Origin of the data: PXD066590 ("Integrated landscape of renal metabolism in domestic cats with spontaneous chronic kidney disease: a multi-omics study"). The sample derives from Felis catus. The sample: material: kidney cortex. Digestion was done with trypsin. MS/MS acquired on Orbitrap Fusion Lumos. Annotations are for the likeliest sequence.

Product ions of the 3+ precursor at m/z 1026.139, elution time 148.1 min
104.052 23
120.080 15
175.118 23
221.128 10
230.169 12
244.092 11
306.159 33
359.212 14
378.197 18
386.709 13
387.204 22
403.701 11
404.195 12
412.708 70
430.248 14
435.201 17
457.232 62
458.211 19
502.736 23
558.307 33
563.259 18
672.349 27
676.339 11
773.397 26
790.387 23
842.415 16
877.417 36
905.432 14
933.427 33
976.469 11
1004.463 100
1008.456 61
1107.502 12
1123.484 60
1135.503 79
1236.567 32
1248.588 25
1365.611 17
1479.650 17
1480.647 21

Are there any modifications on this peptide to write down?
Yes. Modification list: a TMT 6/10/11-plex tag on the N-terminus and carbamidomethylation on C6.

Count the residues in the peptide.
Peptide length = 24 residues.

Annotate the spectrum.
175.118 is y1+ +R, 306.159 is y2+ +M, 435.201 is y3+ +E, 563.259 is y4+ +Q, 676.339 is y5+ +I, 790.387 is y6+ +N, 877.417 is y7+ +S, 1008.456 is y8+ +M, 1123.484 is y9+ +D, 1236.567 is y10+ +I, 1365.611 is y11+ +E, 1479.650 is y12+ +N, 359.212 is b1+ +[TMT6plex]-E, 430.248 is b2+ +A, 558.307 is b3+ +Q, 672.349 is b4+ +N, 773.397 is b5+ +T, 933.427 is b6+ +C[Carbamidomethyl], 1004.463 is b7+ +A, 1135.503 is b8+ +M, 1248.588 is b9+ +L, 905.432 is a6+, 976.469 is a7+, 1107.502 is a8+, 244.092 is internal NE, 104.052 is immonium M, 120.080 is immonium F, 230.169 is tag ion, 1480.647 is y12+ 13C

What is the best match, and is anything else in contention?
[TMT6plex]-EAQNTC[Carbamidomethyl]AMLTTFNEIDMSNIQEMR (confidence 0.99)

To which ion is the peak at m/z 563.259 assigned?
You are looking at y4+ at m/z 563.259, which corresponds to the last 4 residues (QEMR), charge 1+.